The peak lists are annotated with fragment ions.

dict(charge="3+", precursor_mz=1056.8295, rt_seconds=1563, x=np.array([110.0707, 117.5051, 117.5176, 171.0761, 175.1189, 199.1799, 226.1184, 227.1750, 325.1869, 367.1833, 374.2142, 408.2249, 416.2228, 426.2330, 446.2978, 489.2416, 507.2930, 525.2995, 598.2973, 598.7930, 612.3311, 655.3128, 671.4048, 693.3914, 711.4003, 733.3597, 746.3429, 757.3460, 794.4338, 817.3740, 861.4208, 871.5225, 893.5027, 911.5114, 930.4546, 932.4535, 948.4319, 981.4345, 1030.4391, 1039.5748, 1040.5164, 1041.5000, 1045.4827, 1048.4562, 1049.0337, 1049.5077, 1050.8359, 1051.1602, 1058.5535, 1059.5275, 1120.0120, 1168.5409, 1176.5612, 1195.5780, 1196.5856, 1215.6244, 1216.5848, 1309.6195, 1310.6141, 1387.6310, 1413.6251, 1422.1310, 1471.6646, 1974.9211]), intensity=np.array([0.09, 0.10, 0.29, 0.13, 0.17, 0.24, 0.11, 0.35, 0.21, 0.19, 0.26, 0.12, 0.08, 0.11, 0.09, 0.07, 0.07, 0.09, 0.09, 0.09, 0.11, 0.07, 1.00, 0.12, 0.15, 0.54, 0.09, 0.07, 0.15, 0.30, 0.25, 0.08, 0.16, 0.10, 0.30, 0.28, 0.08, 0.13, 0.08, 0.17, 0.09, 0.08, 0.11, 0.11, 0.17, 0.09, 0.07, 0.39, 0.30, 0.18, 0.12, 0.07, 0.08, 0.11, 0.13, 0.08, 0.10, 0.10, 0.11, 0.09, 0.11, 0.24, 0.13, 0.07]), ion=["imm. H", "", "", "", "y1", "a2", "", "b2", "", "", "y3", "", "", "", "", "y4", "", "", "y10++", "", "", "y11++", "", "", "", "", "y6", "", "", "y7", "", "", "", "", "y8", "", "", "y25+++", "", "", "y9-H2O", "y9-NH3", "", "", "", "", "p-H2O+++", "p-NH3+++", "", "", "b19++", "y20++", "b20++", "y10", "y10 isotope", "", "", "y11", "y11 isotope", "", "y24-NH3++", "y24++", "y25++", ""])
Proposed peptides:
#1 LLVSMC(+57.02)Q(+0.98)GNRDENQNVNHQLAQEDAQR | 0.40
#2 LLVSMC(+57.02)QGNRDEN(+0.98)QNVNHQLAQEDAQR | 0.15
#3 LLVSMC(+57.02)QGNRDENQNVNHQLAQEDAQR selected as M+1 | 0.10
#4 LLVSMC(+57.02)QGNRDENQN(+0.98)VNHQLAQEDAQR | 0.10
Measured neutral mass: 3167.467 Da

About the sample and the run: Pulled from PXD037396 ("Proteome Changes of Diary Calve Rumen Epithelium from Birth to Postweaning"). Species: Bos taurus. Sample conditions: strain: Holstein; material: rumen epithelium. Digestion of the proteins employed trypsin. Fragmentation: HCD; instrument: Q Exactive HF.